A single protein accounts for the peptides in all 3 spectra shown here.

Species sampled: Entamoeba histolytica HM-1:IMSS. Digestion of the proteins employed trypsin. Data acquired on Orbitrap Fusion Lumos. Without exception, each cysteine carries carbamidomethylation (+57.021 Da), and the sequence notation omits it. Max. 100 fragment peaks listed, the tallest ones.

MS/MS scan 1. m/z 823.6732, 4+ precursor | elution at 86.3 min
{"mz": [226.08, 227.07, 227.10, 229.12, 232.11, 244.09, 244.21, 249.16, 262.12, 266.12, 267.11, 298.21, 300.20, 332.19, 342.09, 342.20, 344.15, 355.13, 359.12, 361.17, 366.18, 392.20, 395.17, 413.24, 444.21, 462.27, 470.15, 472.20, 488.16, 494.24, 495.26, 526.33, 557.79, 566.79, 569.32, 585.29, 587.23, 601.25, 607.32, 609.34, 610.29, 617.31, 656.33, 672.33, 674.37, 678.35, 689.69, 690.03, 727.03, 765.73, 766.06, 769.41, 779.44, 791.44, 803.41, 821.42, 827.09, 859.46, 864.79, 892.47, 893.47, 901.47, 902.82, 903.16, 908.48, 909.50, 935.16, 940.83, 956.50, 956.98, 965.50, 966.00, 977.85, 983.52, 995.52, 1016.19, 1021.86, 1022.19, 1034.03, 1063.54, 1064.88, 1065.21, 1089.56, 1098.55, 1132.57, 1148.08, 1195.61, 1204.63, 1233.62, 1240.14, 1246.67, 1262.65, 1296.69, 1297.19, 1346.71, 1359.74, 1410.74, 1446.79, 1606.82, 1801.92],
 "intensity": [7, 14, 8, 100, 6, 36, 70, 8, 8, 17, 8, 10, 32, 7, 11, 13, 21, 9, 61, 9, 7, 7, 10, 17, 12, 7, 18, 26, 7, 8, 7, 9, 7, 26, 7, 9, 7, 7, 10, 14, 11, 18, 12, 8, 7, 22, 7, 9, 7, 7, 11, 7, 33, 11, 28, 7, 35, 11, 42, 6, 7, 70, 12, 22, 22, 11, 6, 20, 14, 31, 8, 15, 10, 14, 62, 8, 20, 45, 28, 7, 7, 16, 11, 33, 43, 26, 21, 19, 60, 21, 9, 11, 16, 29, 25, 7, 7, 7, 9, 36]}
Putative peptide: VEDQDILALVEHQPVCVITHSEGIFSSLR (0.99)
Fragment ions: y4 = 462.27; y5 = 609.34; y7 = 779.44; y8 = 908.48; y9 = 995.52; y10 = 1132.57; y10(2+) = 566.79; y11 = 1233.62; y11(2+) = 617.31; y12 = 1346.71; y14(2+) = 803.41; y16 = 1801.92; y16(2+) = 901.47; y17(2+) = 965.50; y18(2+) = 1034.03; y18(3+) = 689.69; y19(2+) = 1098.55; y20(2+) = 1148.08; y20(3+) = 765.73; y21(2+) = 1204.63; y22(2+) = 1240.14; y22(3+) = 827.09; y23(2+) = 1296.69; y23(3+) = 864.79; y25(2+) = 1410.74; y25(3+) = 940.83; y26(3+) = 983.52; y27(3+) = 1021.86; y28(3+) = 1064.88; b2 = 229.12; b3 = 344.15; b4 = 472.20; b5 = 587.23; y10-H2O(2+) = 557.79; y16-H2O(2+) = 892.47; y17-H2O(2+) = 956.50; y17-NH3(2+) = 956.98; y21-H2O(2+) = 1195.61; a4 = 444.21; int. DQ = 244.09; int. HQ = 266.12; int. EH = 267.11; int. ILA = 298.21; int. DIL = 342.20; int. DQD = 359.12; int. VEH = 366.18; int. EHQ = 395.17; int. DILA = 413.24; int. EDQD = 488.16; int. VEHQ = 494.24; int. PVCVI = 569.32; y18(3+) M+1 = 690.03; y20(3+) M+1 = 766.06; y17(2+) M+1 = 966.00; y27(3+) M+1 = 1022.19; y28(3+) M+1 = 1065.21; y23(2+) M+1 = 1297.19

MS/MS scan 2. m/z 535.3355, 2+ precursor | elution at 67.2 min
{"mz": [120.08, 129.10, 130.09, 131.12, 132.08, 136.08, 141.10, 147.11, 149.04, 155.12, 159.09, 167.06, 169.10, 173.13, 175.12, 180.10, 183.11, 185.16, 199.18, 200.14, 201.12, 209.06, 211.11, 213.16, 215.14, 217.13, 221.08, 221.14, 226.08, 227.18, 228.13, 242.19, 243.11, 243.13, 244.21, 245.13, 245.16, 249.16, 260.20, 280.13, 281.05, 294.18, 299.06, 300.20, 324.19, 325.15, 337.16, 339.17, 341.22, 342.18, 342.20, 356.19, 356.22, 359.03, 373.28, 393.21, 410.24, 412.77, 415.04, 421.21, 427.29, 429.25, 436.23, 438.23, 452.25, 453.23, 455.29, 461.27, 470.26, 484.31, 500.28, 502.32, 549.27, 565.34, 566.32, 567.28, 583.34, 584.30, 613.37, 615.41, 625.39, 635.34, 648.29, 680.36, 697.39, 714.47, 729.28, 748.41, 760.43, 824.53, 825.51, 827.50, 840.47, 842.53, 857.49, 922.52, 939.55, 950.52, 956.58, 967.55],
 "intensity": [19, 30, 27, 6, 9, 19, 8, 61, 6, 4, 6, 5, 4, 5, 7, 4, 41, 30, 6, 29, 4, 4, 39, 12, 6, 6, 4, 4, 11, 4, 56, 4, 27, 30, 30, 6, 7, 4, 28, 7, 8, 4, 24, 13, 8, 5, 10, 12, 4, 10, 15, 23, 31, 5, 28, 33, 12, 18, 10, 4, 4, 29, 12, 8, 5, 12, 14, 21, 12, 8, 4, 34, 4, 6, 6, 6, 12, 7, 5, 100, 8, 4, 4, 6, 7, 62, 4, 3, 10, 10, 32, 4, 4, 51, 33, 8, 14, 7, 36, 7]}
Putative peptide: LNQVLELIK (0.99)
Fragment ions: y1 = 147.11; y2 = 260.20; y3 = 373.28; y4 = 502.32; y5 = 615.41; y6 = 714.47; y7 = 842.53; y8 = 956.58; b2 = 228.13; b3 = 356.19; b6 = 697.39; y1-H2O = 129.10; y1-NH3 = 130.09; y2-H2O = 242.19; y4-H2O = 484.31; y7-H2O = 824.53; y7-NH3 = 825.51; y7-H2O(2+) = 412.77; y8-NH3 = 939.55; b2-NH3 = 211.11; b3-NH3 = 339.17; b4-NH3 = 438.23; b6-NH3 = 680.36; a2 = 200.14; int. VL-CO = 185.16; int. LI-CO = 199.18; int. VL = 213.16; int. LE-CO = 215.14; int. LI = 227.18; int. NQ = 243.11; int. LE = 243.13; int. VLE-H2O = 324.19; int. QVL = 341.22; int. NQV = 342.18; int. VLE = 342.20; int. LEL = 356.22; int. QVLE = 470.26

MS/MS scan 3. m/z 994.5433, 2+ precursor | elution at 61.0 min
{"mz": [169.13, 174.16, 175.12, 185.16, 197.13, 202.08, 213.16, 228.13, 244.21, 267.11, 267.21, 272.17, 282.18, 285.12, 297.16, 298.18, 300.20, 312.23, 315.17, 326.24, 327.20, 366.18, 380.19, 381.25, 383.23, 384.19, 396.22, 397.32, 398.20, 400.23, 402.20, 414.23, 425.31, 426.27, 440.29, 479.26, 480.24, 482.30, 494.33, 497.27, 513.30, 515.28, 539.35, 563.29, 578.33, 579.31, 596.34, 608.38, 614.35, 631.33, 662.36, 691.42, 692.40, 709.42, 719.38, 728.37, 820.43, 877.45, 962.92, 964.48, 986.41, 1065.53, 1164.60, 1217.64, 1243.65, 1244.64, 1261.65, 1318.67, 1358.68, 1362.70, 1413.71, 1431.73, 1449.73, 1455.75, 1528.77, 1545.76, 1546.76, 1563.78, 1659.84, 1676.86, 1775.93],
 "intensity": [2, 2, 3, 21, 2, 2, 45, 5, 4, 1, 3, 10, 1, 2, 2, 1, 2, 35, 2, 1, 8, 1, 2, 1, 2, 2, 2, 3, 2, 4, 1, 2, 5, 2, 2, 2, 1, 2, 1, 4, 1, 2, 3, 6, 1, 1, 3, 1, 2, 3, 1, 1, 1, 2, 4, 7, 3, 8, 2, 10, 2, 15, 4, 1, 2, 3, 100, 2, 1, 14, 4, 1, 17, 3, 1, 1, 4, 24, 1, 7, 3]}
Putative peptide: VIVINSTPVTSGTGVYQPR (0.99)
Fragment ions: y1 = 175.12; y2 = 272.17; y3 = 400.23; y4 = 563.29; y5 = 662.36; y6 = 719.38; y7 = 820.43; y8 = 877.45; y9 = 964.48; y10 = 1065.53; y11 = 1164.60; y12 = 1261.65; y12(2+) = 631.33; y13 = 1362.70; y14 = 1449.73; y15 = 1563.78; y16 = 1676.86; y17 = 1775.93; b2 = 213.16; b3 = 312.23; b4 = 425.31; b5 = 539.35; y12-H2O = 1243.65; y12-NH3 = 1244.64; y14-H2O = 1431.73; y15-H2O = 1545.76; y15-NH3 = 1546.76; y16-NH3 = 1659.84; b6-H2O = 608.38; b7-H2O = 709.42; a2 = 185.16; a4 = 397.32; int. PV-CO = 169.13; int. PV = 197.13; int. NS = 202.08; int. IN = 228.13; int. INS-H2O = 297.16; int. TPV = 298.18; int. INS = 315.17; int. IVI = 326.24; int. VIN = 327.20; int. VINS = 414.23; int. IVIN = 440.29

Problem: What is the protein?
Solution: SEC-24 protein, putative (EHI_148630, A0A8U0WPP6).

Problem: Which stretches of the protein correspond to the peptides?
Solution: LNQVLELIK (210-218), VIVINSTPVTSGTGVYQPR (246-264), VEDQDILALVEHQPVCVITHSEGIFSSLR (573-601).

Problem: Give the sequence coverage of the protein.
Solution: The sequence coverage is 57 of 647 residues, equal to 9%.